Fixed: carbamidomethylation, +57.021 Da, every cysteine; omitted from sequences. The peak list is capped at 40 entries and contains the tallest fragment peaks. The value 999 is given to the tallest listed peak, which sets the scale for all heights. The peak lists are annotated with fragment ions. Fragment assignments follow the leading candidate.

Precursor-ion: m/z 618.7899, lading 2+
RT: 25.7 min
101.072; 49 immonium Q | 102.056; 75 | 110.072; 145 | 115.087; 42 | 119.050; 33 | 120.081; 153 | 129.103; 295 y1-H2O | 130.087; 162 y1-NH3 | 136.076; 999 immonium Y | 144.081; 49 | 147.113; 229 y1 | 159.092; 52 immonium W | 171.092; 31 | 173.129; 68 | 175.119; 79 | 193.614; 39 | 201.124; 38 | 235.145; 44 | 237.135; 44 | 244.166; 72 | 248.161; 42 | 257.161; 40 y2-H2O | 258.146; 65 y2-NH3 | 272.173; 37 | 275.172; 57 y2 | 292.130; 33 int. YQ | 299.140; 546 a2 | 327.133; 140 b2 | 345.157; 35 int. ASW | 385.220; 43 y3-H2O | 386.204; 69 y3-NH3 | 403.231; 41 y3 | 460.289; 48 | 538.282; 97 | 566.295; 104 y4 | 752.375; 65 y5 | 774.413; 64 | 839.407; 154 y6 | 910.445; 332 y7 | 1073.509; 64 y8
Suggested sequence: YYASWYQQK
Est. probability: 0.99
Monoisotopic mass: 1235.5611 Da | Precursor error: +3.3 ppm | Taxon: Homo sapiens | Neutral mass: 1235.565 Da | Order not fixed by the main ion series: none

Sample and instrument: Material from Homo sapiens was analysed. Recorded for this sample: material: blood plasma; clinical group: obesity; extract: undepleted plasma digest. The spectra were recorded with HCD fragmentation.